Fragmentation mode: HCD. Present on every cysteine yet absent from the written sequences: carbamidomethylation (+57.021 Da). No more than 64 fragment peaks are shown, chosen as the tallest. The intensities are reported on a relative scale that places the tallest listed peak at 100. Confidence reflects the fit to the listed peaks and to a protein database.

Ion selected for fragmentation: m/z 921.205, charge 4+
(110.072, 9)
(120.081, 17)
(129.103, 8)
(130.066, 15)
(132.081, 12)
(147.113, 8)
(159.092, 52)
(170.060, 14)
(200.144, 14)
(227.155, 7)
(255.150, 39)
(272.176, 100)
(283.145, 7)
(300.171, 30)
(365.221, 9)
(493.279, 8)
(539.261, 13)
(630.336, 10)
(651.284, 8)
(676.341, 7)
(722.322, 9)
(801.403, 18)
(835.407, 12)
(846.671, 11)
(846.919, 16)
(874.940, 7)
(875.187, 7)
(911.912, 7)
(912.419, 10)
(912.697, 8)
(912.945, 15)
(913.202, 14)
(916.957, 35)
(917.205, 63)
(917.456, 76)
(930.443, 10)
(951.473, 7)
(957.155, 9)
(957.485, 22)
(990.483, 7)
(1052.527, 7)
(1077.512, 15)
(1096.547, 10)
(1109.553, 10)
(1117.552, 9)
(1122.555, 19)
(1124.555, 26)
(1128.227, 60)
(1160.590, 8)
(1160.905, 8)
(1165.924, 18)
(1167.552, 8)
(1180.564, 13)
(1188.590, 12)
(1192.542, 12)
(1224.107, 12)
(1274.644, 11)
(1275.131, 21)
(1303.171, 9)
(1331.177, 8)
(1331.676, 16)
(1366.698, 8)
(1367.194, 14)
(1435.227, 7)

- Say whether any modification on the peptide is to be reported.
  The answer is no.

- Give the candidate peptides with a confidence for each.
  WLGNDNIHALTAQGSSELRVDLVDFEGNHQFAK (secure)

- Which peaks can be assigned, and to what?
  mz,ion
110.072,immonium H
120.081,immonium F
129.103,y1-H2O
147.113,y1
159.092,immonium W
272.176,a2
300.171,b2
365.221,y3
493.279,y4
539.261,y9^2+
630.336,y5
801.403,y7
912.419,y8-H2O
916.957,precursor-NH3^4+
917.205,precursor-NH3^4+ M+1
917.456,precursor-NH3^4+ M+2
930.443,y8
957.155,y26^3+
957.485,y26^3+ M+1
1052.527,y18^2+
1077.512,y9
1117.552,b10-NH3
1124.555,y20^2+
1128.227,y31^3+
1165.924,y32^3+
1188.590,y21^2+
1192.542,y10
1224.107,y22^2+
1274.644,y23^2+
1303.171,b24^2+
1331.177,y24^2+
1331.676,y24^2+ M+1
1366.698,y25^2+
1367.194,y25^2+ M+1
1435.227,y26^2+